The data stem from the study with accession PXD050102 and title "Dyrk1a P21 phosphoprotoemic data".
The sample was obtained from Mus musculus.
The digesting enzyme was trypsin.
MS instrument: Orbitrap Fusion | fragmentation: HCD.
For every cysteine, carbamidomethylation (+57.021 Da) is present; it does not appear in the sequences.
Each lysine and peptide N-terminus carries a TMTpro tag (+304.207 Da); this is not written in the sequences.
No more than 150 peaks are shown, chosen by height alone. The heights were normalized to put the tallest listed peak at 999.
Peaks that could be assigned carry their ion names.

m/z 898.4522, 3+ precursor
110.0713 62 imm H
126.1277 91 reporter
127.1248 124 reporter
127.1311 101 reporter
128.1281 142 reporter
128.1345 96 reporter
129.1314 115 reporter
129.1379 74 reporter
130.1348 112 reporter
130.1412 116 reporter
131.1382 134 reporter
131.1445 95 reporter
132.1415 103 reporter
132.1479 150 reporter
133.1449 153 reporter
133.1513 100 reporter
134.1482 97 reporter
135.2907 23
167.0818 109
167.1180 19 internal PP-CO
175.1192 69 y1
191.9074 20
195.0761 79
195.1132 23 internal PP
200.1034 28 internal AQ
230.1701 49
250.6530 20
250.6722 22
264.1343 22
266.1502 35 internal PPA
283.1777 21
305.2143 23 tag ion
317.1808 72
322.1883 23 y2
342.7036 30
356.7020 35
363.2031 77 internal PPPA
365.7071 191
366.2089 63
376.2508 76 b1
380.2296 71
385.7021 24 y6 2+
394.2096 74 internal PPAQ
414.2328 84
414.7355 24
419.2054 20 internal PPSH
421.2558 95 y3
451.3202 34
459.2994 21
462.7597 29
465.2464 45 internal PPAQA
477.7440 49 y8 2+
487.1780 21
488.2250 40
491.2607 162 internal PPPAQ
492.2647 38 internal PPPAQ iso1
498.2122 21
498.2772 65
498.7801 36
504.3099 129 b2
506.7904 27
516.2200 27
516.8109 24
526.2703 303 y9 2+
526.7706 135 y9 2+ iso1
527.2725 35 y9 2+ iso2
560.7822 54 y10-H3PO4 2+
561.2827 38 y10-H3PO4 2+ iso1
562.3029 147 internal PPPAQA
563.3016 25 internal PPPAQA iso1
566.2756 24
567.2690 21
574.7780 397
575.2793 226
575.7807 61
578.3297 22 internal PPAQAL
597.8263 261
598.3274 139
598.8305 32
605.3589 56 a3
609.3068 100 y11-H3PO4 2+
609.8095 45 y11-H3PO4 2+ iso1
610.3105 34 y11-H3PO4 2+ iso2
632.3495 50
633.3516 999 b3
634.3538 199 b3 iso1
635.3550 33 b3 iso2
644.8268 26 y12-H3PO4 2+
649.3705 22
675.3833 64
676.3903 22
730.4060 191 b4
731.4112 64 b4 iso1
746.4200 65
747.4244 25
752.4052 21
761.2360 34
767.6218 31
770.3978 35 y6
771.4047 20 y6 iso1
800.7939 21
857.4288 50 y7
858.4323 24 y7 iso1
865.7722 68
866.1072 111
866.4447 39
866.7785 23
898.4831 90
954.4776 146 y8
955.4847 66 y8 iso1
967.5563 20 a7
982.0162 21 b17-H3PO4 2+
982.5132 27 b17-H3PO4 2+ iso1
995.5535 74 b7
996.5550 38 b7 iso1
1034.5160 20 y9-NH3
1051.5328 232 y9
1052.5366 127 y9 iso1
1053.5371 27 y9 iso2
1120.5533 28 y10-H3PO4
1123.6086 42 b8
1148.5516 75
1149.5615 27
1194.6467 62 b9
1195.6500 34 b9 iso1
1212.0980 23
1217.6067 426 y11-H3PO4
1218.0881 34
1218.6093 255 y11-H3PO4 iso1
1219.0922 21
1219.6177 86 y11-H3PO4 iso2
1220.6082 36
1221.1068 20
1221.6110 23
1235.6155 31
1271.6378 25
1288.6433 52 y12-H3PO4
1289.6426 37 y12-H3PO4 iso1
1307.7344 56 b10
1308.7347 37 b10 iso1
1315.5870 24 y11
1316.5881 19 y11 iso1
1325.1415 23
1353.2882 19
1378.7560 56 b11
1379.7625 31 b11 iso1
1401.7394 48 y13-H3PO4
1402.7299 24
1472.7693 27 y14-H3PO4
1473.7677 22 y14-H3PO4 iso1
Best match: AQEPPPAQALAPS(ph)PPSHPDVFR
Match confidence: high
Mods: phosphorylation on S13
Error: +0.5 ppm
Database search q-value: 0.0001
Protein: Histone-lysine N-methyltransferase 2D (Kmt2d, Q6PDK2)
Protein positions: 2306-2327